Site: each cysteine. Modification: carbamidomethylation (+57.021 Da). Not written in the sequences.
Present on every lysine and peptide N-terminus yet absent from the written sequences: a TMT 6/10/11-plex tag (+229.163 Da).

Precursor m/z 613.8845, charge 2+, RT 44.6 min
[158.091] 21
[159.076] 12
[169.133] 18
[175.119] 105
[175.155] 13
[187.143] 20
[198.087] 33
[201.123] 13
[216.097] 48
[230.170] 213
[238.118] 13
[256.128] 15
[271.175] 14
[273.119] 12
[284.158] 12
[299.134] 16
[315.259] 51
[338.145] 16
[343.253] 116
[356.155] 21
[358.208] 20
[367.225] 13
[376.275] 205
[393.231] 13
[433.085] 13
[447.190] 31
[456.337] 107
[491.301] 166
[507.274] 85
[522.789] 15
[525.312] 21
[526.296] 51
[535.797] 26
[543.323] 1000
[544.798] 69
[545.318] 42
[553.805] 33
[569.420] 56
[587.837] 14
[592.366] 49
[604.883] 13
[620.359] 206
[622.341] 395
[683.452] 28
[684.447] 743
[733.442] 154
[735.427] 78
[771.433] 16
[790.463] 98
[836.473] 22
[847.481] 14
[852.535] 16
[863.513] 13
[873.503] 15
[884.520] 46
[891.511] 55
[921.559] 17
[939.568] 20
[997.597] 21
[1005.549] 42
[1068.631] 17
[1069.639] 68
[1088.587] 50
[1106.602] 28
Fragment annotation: y1 +R = 175.119; y5 = 543.323; y7 +ID = 771.433; y8 +L = 884.520; b1 +L = 343.253; b2 +L = 456.337; b3 +I = 569.420; b4 +D = 684.447; b6 +PA = 852.535; b7 +S = 939.568; y1-NH3 = 158.091; y2-NH3 = 271.175; y3-NH3 = 358.208; y5-H2O = 525.312; y5-NH3 = 526.296; b7-H2O = 921.559; a1 = 315.259; parent-H2O++ = 604.883; internal AS = 159.076; internal SL = 201.123; internal PAS-H2O = 238.118; internal PAS = 256.128; whole tag = 230.170
Call: LLIDPASLR
Chance of being right: 99%
From protein: Isoleucine--tRNA ligase, cytoplasmic (Iars1, Q8BU30)
Location: 786-794
Neutral mass: 1225.754 Da
Order not fixed by the main ion series: P5-A6

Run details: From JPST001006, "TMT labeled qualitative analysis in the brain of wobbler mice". Species sampled: Mus musculus. Experimental condition: material: brain; tmt mix: wobbler and wild type; fraction: 5. Protease: trypsin. What were the spectra measured on? Q Exactive.